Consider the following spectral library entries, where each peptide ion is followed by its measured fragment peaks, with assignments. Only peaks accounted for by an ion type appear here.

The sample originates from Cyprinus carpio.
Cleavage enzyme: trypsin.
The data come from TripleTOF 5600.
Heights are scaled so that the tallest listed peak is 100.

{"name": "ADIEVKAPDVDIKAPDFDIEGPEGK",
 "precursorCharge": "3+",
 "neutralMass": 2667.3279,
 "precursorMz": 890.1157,
 "peak_mz": [129.101, 300.158, 427.185, 429.200, 430.232, 487.250, 528.257, 540.268, 602.282, 616.305, 656.369, 727.410, 729.388, 1135.569, 1153.574, 1203.552, 1274.578],
 "rel": [100, 21, 21, 42, 22, 95, 21, 21, 21, 21, 21, 51, 28, 21, 29, 39, 73],
 "assignment": ["y1-H2O", "b3", "int PDVD", "b4", "y4", "y5", "b5", "int PDVDI", "y11^2", "y6", "b6", "b7", "y7", "b11-H2O", "b11", "y11", "y12"]}
Chance of being right: 99%